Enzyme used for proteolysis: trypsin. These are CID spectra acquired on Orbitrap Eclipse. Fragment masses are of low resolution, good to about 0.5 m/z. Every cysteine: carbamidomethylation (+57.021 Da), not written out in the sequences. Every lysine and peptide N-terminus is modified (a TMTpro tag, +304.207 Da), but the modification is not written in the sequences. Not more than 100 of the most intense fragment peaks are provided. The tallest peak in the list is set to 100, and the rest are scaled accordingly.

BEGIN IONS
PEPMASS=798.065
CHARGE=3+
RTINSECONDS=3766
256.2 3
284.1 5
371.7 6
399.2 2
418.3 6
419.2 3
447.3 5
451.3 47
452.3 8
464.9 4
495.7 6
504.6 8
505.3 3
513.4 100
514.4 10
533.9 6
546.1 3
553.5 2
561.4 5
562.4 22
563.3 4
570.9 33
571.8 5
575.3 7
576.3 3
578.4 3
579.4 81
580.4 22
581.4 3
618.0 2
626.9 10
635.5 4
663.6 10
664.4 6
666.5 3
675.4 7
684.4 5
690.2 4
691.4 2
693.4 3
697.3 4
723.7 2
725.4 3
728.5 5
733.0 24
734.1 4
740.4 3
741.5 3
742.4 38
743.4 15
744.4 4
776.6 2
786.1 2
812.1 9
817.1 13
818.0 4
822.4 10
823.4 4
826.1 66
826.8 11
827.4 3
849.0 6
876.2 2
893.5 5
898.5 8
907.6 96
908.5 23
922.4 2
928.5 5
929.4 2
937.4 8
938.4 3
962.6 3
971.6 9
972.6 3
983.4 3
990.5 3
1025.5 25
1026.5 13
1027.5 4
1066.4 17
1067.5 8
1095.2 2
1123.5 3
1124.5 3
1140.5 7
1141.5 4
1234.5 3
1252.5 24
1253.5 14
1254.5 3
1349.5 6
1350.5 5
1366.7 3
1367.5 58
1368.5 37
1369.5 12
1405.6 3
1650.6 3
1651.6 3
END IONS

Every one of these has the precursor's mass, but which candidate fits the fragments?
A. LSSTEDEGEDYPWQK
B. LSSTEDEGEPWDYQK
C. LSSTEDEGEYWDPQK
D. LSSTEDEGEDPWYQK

Option D.

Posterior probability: 0.99
Peaks accounted for: 451.3 y1, 579.4 y2, 742.4 y3, 928.5 y4, 1025.5 y5, 513.4 y5²⁺, 1140.5 y6, 570.9 y6²⁺, 635.5 y7²⁺, 663.6 y8²⁺, 728.5 y9²⁺, 418.3 b1, 505.3 b2, 693.4 b4, 822.4 b5, 937.4 b6, 1066.4 b7, 1123.5 b8, 1252.5 b9, 626.9 b9²⁺, 1367.5 b10, 684.4 b10²⁺, 733.0 b11²⁺, 826.1 b12²⁺, 907.6 b13²⁺, 971.6 b14²⁺, 1234.5 b9-H2O, 817.1 b12-H2O²⁺, 898.5 b13-H2O²⁺, 562.4 b8²⁺ or y2-NH3, 452.3 y1 13C, 580.4 y2 13C, 743.4 y3 13C, 823.4 b5 13C, 929.4 y4 13C, 938.4 b6 13C, 1026.5 y5 13C, 1067.5 b7 13C, 1124.5 b8 13C, 1141.5 y6 13C, 1253.5 b9 13C, 1368.5 b10 13C